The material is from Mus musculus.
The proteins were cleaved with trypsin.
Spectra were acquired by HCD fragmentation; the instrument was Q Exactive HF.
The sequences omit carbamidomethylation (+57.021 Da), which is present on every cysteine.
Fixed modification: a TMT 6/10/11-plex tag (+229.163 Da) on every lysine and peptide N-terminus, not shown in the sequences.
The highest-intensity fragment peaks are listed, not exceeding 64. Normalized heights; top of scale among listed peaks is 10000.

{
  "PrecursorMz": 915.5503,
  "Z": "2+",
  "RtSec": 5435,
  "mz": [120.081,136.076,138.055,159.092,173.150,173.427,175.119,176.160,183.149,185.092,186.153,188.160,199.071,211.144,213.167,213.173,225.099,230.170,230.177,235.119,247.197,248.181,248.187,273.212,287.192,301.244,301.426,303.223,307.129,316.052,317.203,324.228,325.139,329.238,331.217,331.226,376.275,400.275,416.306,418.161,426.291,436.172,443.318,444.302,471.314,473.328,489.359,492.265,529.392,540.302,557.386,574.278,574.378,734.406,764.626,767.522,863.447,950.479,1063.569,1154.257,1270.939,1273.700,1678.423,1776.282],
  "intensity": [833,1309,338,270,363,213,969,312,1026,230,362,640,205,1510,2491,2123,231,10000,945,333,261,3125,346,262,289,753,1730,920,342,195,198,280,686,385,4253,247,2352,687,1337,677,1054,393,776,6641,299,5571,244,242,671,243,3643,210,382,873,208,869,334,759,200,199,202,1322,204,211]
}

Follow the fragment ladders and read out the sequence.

The uncharged mass of the precursor at m/z 915.5503 (2+) is 1829.086 Da.

With water plus a proton (19.018) as the starting point, the y ladder from the C-terminus reads:
y1 376.275: +357.257 = K(+229.16)
y2 473.328: +97.053 = P
y3 574.378: +101.050 = T
y4 734.406: +160.028 = C(+57.02)
y5 863.447: +129.041 = maybe E
y6 950.479: +87.032 = S
y7 1063.569: +113.090 = L/I
y9 1273.700: +210.131 = a gap consistent with L/I + P
MH+ minus the last y ion: 556.39 = an unresolved gap

Here is the b series, read from the N-terminus and starting from a proton (1.007):
b1 331.217: +330.210 = T with the terminal +229.16
b2 444.302: +113.085 = L/I
b3 557.386: +113.084 = L/I
b5 767.522: +210.136 = a gap consistent with L/I + P

So far the sequence reads TLL{210.136}LS{129.041}CTPK, with masses in place of the unread parts. Mass does not tell L from I, so L stands for either.

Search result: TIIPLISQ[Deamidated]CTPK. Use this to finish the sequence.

210.136: PL, 210.137 by calculation
129.041: Q[Deamidated], 129.043 by calculation
Its calculated mass is 1829.074 Da, and the precursor gives 1829.086.

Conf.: 99%
Fragment matches: {"IP-CO internal": 183.15, "IP internal": 211.14, "cleaved tag": 230.17, "a1+": 303.22, "IIP internal": 324.23, "b1+": 331.22, "y1+": 376.28, "a2+": 416.31, "b2-H2O+": 426.29, "b2+": 444.30, "y2+": 473.33, "a3+": 529.39, "PLISQ[Deamidated] internal": 540.30, "b3+": 557.39, "y3+": 574.38, "y4+": 734.41, "b5+": 767.52, "y5+": 863.45, "y6+": 950.48, "y7+": 1063.57, "y9+": 1273.70}